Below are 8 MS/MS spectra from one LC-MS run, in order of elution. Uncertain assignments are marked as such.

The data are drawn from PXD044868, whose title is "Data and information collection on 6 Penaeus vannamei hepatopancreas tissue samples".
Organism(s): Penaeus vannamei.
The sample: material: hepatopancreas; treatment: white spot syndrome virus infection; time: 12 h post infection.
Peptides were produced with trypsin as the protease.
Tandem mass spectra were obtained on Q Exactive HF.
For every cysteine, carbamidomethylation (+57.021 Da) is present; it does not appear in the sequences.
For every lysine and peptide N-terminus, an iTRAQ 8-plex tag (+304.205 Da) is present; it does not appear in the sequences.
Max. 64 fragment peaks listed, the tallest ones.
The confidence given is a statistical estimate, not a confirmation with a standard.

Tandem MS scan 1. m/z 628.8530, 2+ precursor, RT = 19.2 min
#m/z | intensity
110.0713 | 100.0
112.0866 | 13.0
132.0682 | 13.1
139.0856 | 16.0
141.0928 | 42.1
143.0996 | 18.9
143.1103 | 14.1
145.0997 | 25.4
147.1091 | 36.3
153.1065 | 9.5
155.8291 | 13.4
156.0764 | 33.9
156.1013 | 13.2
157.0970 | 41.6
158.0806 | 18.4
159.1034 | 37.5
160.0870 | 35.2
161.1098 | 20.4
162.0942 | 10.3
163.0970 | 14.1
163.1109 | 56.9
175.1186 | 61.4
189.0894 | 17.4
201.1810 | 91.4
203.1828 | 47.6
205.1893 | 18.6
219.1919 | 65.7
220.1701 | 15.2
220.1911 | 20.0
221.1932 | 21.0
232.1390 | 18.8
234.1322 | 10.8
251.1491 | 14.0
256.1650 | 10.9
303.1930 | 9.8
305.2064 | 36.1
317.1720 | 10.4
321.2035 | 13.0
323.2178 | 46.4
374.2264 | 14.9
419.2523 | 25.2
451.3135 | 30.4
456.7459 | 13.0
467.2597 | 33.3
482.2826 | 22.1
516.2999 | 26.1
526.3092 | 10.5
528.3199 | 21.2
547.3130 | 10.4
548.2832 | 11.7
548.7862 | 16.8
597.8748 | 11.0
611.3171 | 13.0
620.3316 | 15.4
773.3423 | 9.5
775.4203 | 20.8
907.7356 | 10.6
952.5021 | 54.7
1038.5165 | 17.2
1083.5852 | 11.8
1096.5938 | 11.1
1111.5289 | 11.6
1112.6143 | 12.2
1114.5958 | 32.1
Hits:
  NQVEHLGR [85%]
Peak labels: y1 (175.12) | y2 (232.14) | y4 (482.28) | y5 (611.32) | b1 (419.25) | b2 (547.31) | b4 (775.42) | b5(2+) (456.75) | precursor-NH3(2+) (620.33) | Imm-H (110.07) | Imm-R-NH3 (112.09)

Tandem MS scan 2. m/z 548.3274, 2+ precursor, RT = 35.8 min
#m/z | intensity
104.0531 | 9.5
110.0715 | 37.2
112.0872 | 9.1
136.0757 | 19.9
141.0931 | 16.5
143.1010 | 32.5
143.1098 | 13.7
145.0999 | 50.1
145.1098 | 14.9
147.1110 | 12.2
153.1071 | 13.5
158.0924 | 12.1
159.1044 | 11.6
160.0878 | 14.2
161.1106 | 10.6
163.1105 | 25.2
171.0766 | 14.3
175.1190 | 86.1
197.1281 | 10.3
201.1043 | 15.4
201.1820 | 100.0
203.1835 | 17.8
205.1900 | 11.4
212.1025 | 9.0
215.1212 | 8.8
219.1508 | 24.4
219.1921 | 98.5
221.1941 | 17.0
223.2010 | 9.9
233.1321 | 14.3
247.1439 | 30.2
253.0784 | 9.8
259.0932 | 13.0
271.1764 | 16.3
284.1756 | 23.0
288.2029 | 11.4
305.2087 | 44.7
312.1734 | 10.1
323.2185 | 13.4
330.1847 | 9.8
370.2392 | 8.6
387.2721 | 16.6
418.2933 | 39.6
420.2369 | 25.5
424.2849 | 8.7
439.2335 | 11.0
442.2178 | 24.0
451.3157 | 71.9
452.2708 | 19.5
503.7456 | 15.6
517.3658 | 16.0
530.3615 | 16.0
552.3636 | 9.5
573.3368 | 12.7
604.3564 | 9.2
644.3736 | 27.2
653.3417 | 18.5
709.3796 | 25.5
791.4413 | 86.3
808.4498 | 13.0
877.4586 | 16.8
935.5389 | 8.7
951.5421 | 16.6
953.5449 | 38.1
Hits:
  FAGEVIR [75%]
  FAGEVLR [5%]
The sequence fits with Ile and with Leu.
Peak labels (first sequence): y1 (175.12) | y2 (288.20) | y3 (387.27) | y5 (573.34) | y6 (644.37) | b4 (709.38) | b5 (808.45) | y1-NH3 (158.09) | y2-NH3 (271.18) | a1 (424.28) | Imm-R-NH3 (112.09)

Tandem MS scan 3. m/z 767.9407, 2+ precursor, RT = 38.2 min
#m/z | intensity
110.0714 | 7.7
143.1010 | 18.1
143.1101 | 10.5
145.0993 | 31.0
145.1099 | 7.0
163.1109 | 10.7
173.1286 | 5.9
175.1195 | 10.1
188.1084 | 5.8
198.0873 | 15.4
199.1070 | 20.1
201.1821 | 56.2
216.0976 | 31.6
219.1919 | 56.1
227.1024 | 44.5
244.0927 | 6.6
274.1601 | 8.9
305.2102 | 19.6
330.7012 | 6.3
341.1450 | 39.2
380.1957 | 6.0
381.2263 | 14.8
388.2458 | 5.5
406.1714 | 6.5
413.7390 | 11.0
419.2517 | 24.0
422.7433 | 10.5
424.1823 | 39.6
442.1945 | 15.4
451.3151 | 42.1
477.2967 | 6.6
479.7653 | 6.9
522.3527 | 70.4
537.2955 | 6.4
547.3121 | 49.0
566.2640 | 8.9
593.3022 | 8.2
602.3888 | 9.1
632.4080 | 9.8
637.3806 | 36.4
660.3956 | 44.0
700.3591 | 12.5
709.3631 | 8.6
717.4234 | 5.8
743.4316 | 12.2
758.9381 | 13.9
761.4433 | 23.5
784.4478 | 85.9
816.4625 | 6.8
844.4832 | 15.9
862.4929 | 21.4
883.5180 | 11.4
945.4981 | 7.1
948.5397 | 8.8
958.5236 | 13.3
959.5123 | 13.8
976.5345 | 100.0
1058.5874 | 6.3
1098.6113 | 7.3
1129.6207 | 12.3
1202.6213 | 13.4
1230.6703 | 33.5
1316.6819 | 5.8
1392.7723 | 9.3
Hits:
  TALEENISVVR [80%]
Peak labels: y1 (175.12) | y7 (816.46) | y8 (945.50) | y9 (1058.59) | y10 (1129.62) | b2 (477.30) | precursor-H2O(2+) (758.94)
Likely also present: NQLTTNPENTVFDAK, charge 3, m/z 767.42; its peaks: y1 (451.32) | y2 (522.35) | b2 (547.31) | y3 (637.38) | b3 (660.40) | b4 (761.44) | y4 (784.45) | b5 (862.49) | y5 (883.52) | b6 (976.53) | y7 (1098.61) | b9 (1316.68)

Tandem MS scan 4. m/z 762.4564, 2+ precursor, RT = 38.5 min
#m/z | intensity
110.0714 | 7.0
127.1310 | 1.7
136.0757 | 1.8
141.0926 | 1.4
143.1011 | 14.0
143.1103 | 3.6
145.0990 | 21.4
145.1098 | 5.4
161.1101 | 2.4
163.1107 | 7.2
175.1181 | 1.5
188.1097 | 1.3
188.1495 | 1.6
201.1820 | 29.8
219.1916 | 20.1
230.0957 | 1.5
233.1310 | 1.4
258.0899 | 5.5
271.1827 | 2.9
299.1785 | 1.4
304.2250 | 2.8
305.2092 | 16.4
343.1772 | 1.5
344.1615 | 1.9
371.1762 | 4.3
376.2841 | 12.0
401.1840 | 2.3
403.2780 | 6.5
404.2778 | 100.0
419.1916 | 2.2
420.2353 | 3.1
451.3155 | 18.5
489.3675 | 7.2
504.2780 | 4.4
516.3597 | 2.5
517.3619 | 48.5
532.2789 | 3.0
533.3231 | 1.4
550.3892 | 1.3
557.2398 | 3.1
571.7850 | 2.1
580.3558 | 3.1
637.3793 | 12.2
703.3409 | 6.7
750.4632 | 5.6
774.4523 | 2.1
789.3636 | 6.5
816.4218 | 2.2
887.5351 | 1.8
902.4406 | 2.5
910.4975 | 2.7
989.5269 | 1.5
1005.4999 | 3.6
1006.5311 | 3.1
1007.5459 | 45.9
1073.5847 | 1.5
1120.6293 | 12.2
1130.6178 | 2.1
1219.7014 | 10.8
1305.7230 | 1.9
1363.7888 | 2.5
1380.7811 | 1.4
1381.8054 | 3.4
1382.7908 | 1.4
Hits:
  VIPCIGEK [98%]
Peak labels: y1 (451.32) | y2 (580.36) | y3 (637.38) | y4 (750.46) | y5 (910.50) | y6 (1007.55) | y6(2+) (504.28) | y7 (1120.63) | b1 (404.28) | b2 (517.36) | b4 (774.45) | b5 (887.54) | b7 (1073.58) | y6-H2O (989.53) | a1 (376.28) | a2 (489.37) | int(PC-CO) (230.10) | int(PC) (258.09) | int(IPC) (371.18) | int(PCIGE) (557.24) | tag ion (305.21)

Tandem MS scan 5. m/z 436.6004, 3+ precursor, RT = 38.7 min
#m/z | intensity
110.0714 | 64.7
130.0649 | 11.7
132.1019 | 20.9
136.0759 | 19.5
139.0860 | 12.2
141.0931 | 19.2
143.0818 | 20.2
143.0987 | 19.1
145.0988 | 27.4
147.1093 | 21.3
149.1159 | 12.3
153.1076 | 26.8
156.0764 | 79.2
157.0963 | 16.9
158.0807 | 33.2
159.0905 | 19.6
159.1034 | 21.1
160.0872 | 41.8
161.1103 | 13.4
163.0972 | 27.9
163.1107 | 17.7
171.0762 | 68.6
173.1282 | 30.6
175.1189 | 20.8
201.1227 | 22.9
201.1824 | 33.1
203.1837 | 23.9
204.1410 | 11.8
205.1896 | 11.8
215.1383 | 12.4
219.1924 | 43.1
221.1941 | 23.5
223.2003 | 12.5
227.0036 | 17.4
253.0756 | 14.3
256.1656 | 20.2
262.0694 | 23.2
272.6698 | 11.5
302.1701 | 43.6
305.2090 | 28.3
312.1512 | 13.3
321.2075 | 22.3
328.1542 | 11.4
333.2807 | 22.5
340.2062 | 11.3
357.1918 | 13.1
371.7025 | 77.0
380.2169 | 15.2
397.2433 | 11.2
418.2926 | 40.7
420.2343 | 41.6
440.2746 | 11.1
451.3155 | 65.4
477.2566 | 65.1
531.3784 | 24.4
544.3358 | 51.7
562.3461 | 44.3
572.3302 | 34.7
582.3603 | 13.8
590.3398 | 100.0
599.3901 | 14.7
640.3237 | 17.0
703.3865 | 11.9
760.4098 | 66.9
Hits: not identified

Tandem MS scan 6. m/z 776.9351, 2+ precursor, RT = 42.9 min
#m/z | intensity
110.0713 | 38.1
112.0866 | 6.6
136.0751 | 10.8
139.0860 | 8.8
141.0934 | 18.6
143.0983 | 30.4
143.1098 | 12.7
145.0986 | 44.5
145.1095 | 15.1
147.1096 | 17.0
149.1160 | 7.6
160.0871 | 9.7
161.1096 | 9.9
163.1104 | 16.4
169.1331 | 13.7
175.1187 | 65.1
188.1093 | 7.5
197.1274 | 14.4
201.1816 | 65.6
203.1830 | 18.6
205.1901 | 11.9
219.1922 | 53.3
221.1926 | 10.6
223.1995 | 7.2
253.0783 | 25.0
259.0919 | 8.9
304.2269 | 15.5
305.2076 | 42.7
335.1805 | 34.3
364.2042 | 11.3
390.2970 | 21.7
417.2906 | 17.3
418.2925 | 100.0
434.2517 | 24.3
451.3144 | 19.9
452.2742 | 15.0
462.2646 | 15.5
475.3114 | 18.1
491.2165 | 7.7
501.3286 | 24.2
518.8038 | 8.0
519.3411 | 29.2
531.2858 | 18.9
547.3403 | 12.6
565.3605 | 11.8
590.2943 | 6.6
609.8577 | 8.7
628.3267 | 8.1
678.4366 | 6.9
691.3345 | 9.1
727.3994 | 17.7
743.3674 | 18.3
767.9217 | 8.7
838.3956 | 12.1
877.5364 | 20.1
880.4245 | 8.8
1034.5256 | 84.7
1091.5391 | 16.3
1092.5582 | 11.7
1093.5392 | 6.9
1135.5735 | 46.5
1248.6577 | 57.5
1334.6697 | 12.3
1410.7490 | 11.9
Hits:
  LTPVFTVSGGDR [95%]
Peak labels: y1 (175.12) | y5 (491.22) | y6 (590.29) | y7 (691.33) | y8 (838.40) | y10 (1034.53) | y11 (1135.57) | b1 (418.29) | b2 (519.34) | b2-H2O (501.33) | a1 (390.30) | precursor-H2O(2+) (767.92) | Imm-R-NH3 (112.09)

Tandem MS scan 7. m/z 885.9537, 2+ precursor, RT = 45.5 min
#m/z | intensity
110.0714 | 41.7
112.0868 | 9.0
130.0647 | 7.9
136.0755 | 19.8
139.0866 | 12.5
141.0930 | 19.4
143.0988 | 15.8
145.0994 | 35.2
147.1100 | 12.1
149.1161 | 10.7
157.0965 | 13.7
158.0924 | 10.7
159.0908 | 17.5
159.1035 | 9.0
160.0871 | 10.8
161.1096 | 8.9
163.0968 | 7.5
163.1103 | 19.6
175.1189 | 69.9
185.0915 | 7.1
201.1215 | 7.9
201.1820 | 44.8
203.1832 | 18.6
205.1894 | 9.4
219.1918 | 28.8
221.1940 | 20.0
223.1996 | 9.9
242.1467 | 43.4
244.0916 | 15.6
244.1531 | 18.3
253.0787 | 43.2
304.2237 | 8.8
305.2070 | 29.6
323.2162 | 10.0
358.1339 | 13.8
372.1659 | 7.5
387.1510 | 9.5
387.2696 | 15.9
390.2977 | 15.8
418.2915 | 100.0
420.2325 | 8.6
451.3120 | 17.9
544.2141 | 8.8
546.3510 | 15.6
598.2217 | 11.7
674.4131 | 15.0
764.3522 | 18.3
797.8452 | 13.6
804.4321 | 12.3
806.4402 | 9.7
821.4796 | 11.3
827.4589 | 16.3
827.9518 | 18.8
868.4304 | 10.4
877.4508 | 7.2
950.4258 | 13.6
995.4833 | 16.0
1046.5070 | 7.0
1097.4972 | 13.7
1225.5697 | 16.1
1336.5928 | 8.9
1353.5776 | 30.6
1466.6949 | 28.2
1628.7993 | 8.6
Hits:
  LQQFWGSSGATER [90%]
Peak labels: y1 (175.12) | y8 (764.35) | y9 (950.43) | y10 (1097.50) | y11 (1225.57) | b1 (418.29) | b2 (546.35) | b3 (674.41) | b4 (821.48) | y1-NH3 (158.09) | y12-NH3 (1336.59) | a1 (390.30) | precursor-NH3(2+) (877.45) | Imm-R-NH3 (112.09) | Imm-W (159.09)

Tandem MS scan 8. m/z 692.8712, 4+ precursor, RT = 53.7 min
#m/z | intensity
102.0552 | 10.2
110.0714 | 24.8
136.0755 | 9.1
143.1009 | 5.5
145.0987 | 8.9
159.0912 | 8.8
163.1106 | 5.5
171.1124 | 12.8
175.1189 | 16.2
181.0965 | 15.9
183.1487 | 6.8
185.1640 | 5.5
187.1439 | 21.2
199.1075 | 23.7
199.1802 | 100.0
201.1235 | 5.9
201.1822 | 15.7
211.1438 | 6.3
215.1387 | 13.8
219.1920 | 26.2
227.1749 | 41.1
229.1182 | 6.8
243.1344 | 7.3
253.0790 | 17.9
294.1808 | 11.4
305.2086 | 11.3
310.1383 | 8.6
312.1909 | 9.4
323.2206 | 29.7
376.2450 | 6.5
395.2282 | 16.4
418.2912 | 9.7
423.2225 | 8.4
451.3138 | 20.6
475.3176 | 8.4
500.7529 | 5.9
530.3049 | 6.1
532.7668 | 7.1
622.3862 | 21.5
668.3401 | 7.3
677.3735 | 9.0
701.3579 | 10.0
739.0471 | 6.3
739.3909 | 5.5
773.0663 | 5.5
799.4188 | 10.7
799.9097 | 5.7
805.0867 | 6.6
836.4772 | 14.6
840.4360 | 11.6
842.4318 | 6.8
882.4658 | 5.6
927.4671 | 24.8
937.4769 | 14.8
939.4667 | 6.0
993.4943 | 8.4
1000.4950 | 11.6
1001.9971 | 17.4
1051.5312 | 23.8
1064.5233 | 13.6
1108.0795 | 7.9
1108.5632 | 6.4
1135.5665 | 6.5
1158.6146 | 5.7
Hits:
  LIEPTIVEFESAAHSYFLNQR [90%]
Peak labels: y1 (175.12) | y4 (530.30) | y5 (677.37) | y6 (840.44) | y7 (927.47) | y8 (1064.52) | y8(2+) (532.77) | y9 (1135.57) | Imm-E (102.06) | Imm-H (110.07) | Imm-Y (136.08)